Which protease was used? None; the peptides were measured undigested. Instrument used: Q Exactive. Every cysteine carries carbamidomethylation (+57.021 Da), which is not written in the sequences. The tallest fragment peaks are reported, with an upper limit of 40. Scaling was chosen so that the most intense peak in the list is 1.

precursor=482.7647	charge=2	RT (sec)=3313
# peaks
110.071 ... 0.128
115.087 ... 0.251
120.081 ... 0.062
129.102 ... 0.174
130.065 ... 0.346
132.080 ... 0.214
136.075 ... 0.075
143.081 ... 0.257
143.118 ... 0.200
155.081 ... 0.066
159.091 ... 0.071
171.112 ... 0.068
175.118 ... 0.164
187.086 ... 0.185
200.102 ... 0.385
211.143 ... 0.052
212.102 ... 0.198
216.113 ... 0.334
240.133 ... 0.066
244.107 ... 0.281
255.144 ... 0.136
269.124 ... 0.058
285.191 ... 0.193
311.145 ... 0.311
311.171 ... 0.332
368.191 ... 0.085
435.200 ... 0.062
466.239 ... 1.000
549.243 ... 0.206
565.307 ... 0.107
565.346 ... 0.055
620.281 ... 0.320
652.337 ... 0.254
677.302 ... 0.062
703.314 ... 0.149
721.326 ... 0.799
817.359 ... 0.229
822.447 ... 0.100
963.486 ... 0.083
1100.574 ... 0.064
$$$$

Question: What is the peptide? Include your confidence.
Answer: AAGLSVPNVH 0.99

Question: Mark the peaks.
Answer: 255.144 y2; 466.239 y4; 565.307 y5; 652.337 y6; 822.447 y8; 143.081 b2; 200.102 b3; 115.087 a2; 311.171 int VPN; 110.071 Imm-H

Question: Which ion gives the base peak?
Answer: The identity of the m/z 466.239 peak is y4: the last 4 residues (PNVH), charge 1+.

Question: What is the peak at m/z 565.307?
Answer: m/z 565.307 corresponds to y5, i.e. the last 5 residues (VPNVH), charge 1+.

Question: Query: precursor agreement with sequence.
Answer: The m/z should be 482.7642 in theory, so the error is +1.1 ppm.